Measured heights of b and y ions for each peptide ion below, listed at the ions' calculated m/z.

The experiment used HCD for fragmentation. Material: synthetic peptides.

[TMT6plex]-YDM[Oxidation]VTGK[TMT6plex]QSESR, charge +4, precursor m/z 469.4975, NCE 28
175.119	3	y1
262.151	5	y2
374.542	6	y8^3
391.194	1	y3
407.565	2	y9^3
456.577	2	y10^3
478.226	3	y4
482.275	4	y6^2
508.260	34	b2
510.785	40	y7^2
561.309	100	y8^2
606.284	3	y5
610.843	35	y9^2
655.296	17	b3
754.364	2	b4

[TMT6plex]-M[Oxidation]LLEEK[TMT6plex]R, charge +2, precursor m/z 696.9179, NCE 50
175.119	100	y1
377.206	5	b1
532.377	62	y2
661.419	18	y3
790.462	8	y4
903.546	9	y5
1016.630	23	y6

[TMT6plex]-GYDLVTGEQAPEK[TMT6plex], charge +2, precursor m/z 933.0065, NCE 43
287.192	15	b1
376.276	27	y1
450.255	10	b2
505.318	4	y2
565.282	100	b3
602.371	38	y3
673.408	9	y4
678.366	31	b4
777.434	16	b5
801.467	2	y5
878.482	4	b6
935.504	4	b7
987.531	2	y7
1064.546	6	b8
1088.578	2	y8
1192.605	4	b9
1263.642	1	b10

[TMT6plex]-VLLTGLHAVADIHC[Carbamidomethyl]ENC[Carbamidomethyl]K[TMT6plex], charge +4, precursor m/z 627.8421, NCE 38
268.657	1	y2^2
329.239	15	b1
376.276	33	y1
442.323	20	b2
470.215	6	y5^2
482.313	74	b7^2
517.832	57	b8^2
523.982	6	b13^3
536.306	29	y2
538.744	52	y6^2
555.407	20	b3
561.603	13	y12^3
567.366	26	b9^2
577.326	2	b14^3
595.286	25	y7^2
602.884	12	b10^2
620.340	3	b15^3
650.349	40	y3
652.800	5	y8^2
656.454	12	b4
658.354	2	b16^3
660.398	100	b11^2
688.318	12	y9^2
713.476	68	b5
716.940	8	b12^2
737.853	19	y10^2
773.371	23	y11^2
779.392	31	y4
785.469	3	b13^2
826.560	65	b6
841.901	4	y12^2
939.423	47	y5
1076.481	10	y6

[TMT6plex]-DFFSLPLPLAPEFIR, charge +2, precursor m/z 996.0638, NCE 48
175.119	26	y1
288.203	4	y2
345.197	100	b1
435.271	10	y3
492.266	45	b2
639.334	34	b3
661.367	6	y5
726.366	35	b4
732.404	4	y6
839.450	14	b5
845.488	1	y7
936.503	2	b6
942.541	6	y8
1049.587	3	b7
1055.625	1	y9
1152.678	6	y10

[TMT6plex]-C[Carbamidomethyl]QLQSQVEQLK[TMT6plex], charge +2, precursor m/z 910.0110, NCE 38
376.276	95	y1
390.201	78	b1
489.360	43	y2
518.259	100	b2
617.418	34	y3
631.344	56	b3
746.461	39	y4
759.402	58	b4
845.529	21	y5
846.434	24	b5
973.588	9	y6
974.493	42	b6
1060.620	18	y7
1073.561	19	b7
1188.679	9	y8
1202.604	15	b8
1301.763	5	y9
1330.662	11	b9
1443.746	4	b10

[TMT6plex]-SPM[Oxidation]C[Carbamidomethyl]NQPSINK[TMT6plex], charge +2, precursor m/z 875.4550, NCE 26
317.202	68	b1
376.276	25	y1
490.319	30	y2
561.290	5	b3
603.403	6	y3
690.435	3	y4
717.358	100	y10^2
721.321	4	b4
787.488	94	y5
915.546	12	y6
963.423	44	b6
1029.589	9	y7
1147.507	5	b8
1189.620	8	y8
1260.591	12	b9
1374.634	10	b10
1433.708	35	y10

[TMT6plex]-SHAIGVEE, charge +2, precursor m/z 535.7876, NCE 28
148.060	5	y1
277.103	19	y2
317.202	1	b1
319.695	12	b4^2
348.206	100	b5^2
376.171	2	y3
397.740	44	b6^2
433.193	5	y4
454.261	11	b2
462.261	88	b7^2
525.298	26	b3
546.277	5	y5
617.314	1	y6
638.382	35	b4
695.404	26	b5
794.472	33	b6
923.515	3	b7

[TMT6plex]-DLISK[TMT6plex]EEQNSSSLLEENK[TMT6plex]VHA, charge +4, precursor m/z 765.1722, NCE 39
227.114	100	y2
326.182	10	y3
345.197	70	b1
399.245	5	y5^2
458.281	55	b2
508.331	39	b5^2
571.365	54	b3
572.853	76	b6^2
637.374	88	b7^2
658.397	15	b4
683.440	9	y4
701.403	80	b8^2
758.425	48	b9^2
797.483	19	y5
801.941	33	b10^2
845.457	39	b11^2
888.973	61	b12^2
911.502	11	b18^3
926.526	14	y6
944.525	9	b19^3
945.515	27	b13^2
1002.057	9	b14^2
1055.568	20	y7
1066.578	8	b15^2

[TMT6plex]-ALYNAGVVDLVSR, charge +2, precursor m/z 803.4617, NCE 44
175.119	47	y1
262.151	14	y2
301.207	100	b1
361.219	7	y3
414.291	56	b2
474.303	64	y4
577.355	27	b3
589.330	4	y5
688.399	3	y6
691.398	43	b4
762.435	17	b5
787.467	2	y7
819.456	51	b6
844.489	5	y8
915.526	5	y9
918.525	10	b7
1017.593	2	b8
1029.569	4	y10
1132.620	7	b9
1192.632	3	y11
1305.716	2	y12

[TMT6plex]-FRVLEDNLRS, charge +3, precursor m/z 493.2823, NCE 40
106.050	5	y1
262.151	5	y2
267.173	26	b2^2
316.708	2	b3^2
373.250	5	b4^2
375.235	6	y3
377.239	14	b1
437.771	12	b5^2
473.254	2	y8^2
489.278	38	y4
495.285	100	b6^2
533.340	1	b2
551.304	2	y9^2
552.306	69	b7^2
604.305	24	y5
608.848	16	b8^2
733.348	24	y6
846.432	12	y7
945.500	8	y8
989.562	3	b6
1103.605	6	b7

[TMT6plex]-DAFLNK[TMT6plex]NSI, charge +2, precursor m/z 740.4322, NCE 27
345.197	89	b1
416.234	39	b2
563.303	41	b3
574.347	49	b6^2
631.369	100	b7^2
674.885	94	b8^2
676.387	33	b4
690.435	19	y4
790.430	23	b5
804.478	44	y5
917.562	42	y6
1064.630	25	y7
1135.667	40	y8

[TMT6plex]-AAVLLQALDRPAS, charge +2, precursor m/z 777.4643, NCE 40
177.087	2	y2
274.140	34	y3
301.207	69	b1
372.244	100	b2
430.241	87	y4
471.313	85	b3
545.268	4	y5
584.397	71	b4
640.898	10	b10^2
658.352	4	y6
697.481	28	b5
724.943	2	b12^2
729.389	7	y7
825.540	16	b6
857.448	6	y8
896.577	10	b7
970.532	9	y9
1009.661	2	b8
1083.616	10	y10
1124.688	6	b9
1182.684	5	y11
1253.721	6	y12